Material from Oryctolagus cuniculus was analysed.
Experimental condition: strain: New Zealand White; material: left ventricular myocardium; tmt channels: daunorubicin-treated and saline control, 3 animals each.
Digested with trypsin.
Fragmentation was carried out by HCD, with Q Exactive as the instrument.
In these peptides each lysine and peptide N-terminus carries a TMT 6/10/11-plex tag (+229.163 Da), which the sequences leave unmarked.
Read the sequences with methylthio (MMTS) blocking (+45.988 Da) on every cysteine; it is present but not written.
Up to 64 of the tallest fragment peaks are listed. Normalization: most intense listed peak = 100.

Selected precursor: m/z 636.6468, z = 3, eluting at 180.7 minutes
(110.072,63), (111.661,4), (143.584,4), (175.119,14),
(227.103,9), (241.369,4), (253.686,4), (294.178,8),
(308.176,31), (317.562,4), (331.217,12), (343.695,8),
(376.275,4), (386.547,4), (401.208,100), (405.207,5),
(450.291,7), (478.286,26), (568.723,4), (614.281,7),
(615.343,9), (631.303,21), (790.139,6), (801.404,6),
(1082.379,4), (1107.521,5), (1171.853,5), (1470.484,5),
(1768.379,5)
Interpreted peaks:
401.21 → b5^2
110.07 → Imm-H
308.18 → b3^2
478.29 → b2
631.30 → y5
175.12 → y1
331.22 → b1
615.34 → b3
227.10 → internal PE
343.70 → b4^2
614.28 → y5-NH3
450.29 → a2
801.40 → b5
405.21 → y3
1107.52 → y9
Rank 1: TFHADICTLPETER (prob. 0.99)
Molecular formula: C79[13C]4H131N20[15N]O26S2
Mass error: +3.4 ppm
Share of listed intensity explained: 83%
Bond coverage: 8 of 13
Source protein: Albumin (ALB, P49065)
Species: Oryctolagus cuniculus
Peptide ends: one end was not made by the enzyme
Order not fixed by the main ion series: I6-L9, P10-E11, T12-E13